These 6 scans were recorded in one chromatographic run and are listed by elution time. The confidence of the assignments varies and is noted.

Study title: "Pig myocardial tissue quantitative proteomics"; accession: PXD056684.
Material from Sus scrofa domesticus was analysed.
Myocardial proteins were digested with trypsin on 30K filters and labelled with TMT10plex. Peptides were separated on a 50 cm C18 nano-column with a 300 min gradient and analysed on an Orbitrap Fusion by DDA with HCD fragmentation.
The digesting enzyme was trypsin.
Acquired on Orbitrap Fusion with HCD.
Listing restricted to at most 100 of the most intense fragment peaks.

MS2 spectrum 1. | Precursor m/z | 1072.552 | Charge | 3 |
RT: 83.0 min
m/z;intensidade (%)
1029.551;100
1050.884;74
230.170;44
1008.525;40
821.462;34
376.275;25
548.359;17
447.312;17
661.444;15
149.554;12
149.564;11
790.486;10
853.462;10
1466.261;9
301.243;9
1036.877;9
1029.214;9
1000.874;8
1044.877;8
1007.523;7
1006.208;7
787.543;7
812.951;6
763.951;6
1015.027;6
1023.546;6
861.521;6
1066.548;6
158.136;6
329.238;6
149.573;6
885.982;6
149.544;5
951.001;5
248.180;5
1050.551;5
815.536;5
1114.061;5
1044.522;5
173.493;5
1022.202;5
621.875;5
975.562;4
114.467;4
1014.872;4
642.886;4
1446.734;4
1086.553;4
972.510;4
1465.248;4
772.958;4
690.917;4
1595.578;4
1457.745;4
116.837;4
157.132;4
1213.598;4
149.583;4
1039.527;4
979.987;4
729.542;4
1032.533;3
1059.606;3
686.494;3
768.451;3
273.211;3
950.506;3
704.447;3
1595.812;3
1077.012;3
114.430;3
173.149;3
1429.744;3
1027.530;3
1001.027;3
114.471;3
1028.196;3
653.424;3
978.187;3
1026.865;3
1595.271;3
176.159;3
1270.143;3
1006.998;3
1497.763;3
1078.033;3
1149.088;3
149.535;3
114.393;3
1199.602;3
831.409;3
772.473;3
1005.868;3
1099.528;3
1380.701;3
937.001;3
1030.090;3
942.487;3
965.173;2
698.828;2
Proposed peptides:
  [TMT6plex]-VK[TMT6plex]EMTERLEEEEEM[Oxidation]NAELTAK[TMT6plex] with an M+3 precursor, probability 35%
  [TMT6plex]-VK[TMT6plex]EMTERLEEEEEM[Oxidation]N[Deamidated]AELTAK[TMT6plex] with an M+2 precursor, probability 30%
  [TMT6plex]-VK[TMT6plex]EM[Oxidation]TERLEEEEEMNAELTAK[TMT6plex] with an M+3 precursor, probability 20%
Identified fragments, assuming the first:
230.170,intact tag
301.243,a1
329.238,b1
376.275,y1
447.312,y2
548.359,y3
661.444,y4
686.494,b2
772.473,y5-18
787.543,a3
790.486,y5
815.536,b3
861.521,y6
972.510,b12-18^2+
975.562,y7

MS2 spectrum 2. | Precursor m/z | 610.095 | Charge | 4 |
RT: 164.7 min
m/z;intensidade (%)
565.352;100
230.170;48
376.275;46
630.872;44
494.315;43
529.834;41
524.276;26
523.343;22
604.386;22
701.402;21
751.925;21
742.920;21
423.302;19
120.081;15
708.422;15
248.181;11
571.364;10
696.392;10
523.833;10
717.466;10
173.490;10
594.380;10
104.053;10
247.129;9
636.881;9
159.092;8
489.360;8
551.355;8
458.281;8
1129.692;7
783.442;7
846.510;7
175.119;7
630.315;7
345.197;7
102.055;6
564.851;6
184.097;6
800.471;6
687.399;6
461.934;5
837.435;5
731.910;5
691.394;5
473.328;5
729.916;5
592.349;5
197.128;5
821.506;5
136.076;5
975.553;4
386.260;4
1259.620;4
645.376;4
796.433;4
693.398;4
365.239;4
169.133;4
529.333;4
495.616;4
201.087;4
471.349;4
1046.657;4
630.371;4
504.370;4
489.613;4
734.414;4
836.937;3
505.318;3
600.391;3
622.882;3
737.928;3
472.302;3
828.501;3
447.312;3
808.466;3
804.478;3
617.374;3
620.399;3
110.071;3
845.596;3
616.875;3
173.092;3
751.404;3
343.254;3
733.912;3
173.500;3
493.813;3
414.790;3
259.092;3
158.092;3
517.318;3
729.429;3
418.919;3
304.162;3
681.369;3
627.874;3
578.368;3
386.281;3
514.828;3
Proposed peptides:
  [TMT6plex]-K[TMT6plex]AITDAAMMAEELK[Succinyl]K[TMT6plex], probability 90%
Identified fragments:
102.055,imm E
104.053,imm M
230.170,intact tag
376.275,y1
386.281,b3^2+
494.315,b5^2+
529.834,b6^2+
565.352,b7^2+
604.386,y2
630.872,b8^2+
696.392,b9^2+
717.466,y3
731.910,b10^2+
796.433,b11^2+
828.501,y4-18
846.510,y4
975.553,y5
1129.692,b7

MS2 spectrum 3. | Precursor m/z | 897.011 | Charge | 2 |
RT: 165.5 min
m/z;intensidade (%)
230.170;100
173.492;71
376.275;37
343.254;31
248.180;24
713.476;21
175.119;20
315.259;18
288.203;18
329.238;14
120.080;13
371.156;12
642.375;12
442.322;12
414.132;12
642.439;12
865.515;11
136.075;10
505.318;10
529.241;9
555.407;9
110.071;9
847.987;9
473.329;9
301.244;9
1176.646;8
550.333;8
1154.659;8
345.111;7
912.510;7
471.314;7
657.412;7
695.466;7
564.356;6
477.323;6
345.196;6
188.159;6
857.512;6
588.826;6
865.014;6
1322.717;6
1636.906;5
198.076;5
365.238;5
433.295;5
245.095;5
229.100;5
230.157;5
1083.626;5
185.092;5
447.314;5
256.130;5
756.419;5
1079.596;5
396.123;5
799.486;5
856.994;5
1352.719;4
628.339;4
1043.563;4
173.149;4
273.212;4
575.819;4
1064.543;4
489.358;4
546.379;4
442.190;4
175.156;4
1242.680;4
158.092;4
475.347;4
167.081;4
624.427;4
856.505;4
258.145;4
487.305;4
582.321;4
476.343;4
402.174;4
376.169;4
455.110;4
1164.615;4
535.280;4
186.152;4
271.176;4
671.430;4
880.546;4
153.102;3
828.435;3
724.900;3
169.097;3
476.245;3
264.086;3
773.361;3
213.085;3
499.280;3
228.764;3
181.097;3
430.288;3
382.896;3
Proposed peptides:
  [TMT6plex]-LQSLQGIGTDVYLR with an M+1 precursor, probability 99%
Identified fragments:
136.075,imm Y
158.092,y1-17
175.119,y1
230.170,intact tag
271.176,y2-17
288.203,y2
315.259,a1
343.254,b1
471.314,b2
550.333,y4
671.430,b4
799.486,b5
856.505,b6
857.512,b6 iso1
1242.680,b10

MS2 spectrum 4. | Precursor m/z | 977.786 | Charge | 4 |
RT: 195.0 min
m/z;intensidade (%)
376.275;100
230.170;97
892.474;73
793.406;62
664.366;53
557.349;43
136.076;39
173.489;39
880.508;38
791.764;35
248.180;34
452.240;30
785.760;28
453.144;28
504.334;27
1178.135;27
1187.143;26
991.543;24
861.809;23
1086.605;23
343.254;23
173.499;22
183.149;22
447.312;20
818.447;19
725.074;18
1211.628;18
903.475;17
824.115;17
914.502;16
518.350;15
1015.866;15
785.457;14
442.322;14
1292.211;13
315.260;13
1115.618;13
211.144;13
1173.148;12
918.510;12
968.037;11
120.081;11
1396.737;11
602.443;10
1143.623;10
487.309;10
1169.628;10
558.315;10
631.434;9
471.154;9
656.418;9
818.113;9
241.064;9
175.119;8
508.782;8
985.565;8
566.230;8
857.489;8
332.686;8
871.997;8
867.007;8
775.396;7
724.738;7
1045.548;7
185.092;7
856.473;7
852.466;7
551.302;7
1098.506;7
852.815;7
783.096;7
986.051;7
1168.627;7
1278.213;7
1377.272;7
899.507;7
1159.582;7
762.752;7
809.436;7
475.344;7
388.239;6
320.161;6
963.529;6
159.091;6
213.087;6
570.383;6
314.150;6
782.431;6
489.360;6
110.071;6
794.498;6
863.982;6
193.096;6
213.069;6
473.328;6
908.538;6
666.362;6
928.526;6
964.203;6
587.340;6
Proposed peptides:
  [TMT6plex]-TRETADLVWTK[TMT6plex]PLSDGGSPILGYVVEC[Carbamidomethyl]QK[TMT6plex] with an M+1 precursor, probability 99%
Identified fragments:
136.076,imm Y
159.091,imm W
183.149,internal-PL-28
185.092,internal-SP
211.144,internal-PL
230.170,intact tag
320.161,internal-GYV
332.686,y3^2+
376.275,y1
452.240,b6^2+
487.309,y2-17
504.334,y2
508.782,b7^2+
558.315,b8^2+
587.340,b11^3+
664.366,y3
724.738,b15^3+
725.074,b15^3+ iso1
762.752,b17^3+
775.396,y4-18
791.764,b18^3+
793.406,y4
824.115,b19^3+
861.809,b20^3+
871.997,b11-17^2+
880.508,b11^2+
892.474,y5
899.507,b21^3+
903.475,b6
918.510,b22^3+
991.543,y6
1086.605,b15^2+
1115.618,b8
1143.623,b17^2+
1178.135,b18-18^2+
1187.143,b18^2+
1211.628,y8
1292.211,b20^2+
1377.272,b22^2+

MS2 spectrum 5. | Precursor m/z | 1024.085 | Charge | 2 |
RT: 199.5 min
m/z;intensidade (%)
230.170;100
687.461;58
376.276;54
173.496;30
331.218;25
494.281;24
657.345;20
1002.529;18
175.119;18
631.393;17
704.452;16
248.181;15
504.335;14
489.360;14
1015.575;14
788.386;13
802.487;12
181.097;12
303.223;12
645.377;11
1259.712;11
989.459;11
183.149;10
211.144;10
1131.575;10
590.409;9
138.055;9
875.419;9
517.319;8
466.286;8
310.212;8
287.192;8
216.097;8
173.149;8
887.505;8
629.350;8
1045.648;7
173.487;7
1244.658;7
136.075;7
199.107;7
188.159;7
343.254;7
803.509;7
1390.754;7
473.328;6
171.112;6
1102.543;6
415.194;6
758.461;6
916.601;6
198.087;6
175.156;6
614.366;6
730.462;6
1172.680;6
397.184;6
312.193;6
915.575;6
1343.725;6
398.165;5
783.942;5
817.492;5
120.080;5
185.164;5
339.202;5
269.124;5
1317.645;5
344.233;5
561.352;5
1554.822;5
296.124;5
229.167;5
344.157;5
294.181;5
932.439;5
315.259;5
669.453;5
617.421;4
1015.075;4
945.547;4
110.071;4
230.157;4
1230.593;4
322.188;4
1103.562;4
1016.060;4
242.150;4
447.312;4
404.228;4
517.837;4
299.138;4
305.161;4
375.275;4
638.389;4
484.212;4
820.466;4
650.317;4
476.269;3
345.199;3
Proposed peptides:
  [TMT6plex]-SK[Lactyl]QLEDELVSLQK[TMT6plex], probability 75%
Identified fragments:
230.170,intact tag
376.276,y1
504.335,y2
517.319,b2
617.421,y3
645.377,b3
704.452,y4
730.462,a4
758.461,b4
887.505,b5
916.601,y6
1002.529,b6
1015.075,parent-18^2+
1015.575,parent-17^2+
1045.648,y7
1131.575,b7
1244.658,b8
1343.725,b9

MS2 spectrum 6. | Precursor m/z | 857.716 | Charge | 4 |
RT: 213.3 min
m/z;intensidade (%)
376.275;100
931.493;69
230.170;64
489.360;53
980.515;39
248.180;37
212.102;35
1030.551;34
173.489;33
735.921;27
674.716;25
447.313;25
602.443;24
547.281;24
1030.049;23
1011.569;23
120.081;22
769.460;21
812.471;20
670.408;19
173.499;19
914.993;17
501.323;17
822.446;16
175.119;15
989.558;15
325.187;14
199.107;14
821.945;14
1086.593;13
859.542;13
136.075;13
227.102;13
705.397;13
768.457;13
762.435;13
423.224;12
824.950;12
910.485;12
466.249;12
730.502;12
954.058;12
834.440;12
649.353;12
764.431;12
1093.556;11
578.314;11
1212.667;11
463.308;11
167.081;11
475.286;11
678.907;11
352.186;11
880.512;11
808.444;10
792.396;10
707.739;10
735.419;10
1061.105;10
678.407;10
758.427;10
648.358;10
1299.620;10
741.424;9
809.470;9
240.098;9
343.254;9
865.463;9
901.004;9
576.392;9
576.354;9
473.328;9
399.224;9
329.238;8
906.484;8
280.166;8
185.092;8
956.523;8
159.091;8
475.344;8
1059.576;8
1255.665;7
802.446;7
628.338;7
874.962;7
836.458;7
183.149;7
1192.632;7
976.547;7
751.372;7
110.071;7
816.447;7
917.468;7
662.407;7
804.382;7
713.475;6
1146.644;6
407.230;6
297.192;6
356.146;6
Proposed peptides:
  [TMT6plex]-VATPVDWK[TMT6plex]N[Deamidated]GDSVMVLPNIPEEEAK[TMT6plex] with an M+1 precursor, probability 90%
Identified fragments:
159.091,imm W
230.170,intact tag
280.166,y3-17^2+
325.187,internal-LPN
329.238,b1
356.146,internal-PEE
376.275,y1
447.313,y2
466.249,y6^2+
473.328,a3
501.323,b3
576.354,y3
628.338,y9^2+
678.407,b8^2+
678.907,b8^2+ iso1
705.397,y4
735.921,b9^2+
764.431,b10^2+
812.471,b6
821.945,b11^2+
822.446,b11^2+ iso1
834.440,y5
865.463,b12^2+
906.484,b13-17^2+
914.993,b13^2+
931.493,y6
980.515,b14^2+
1030.049,b15^2+
1030.551,b15^2+ iso1
1086.593,b16^2+
1255.665,y9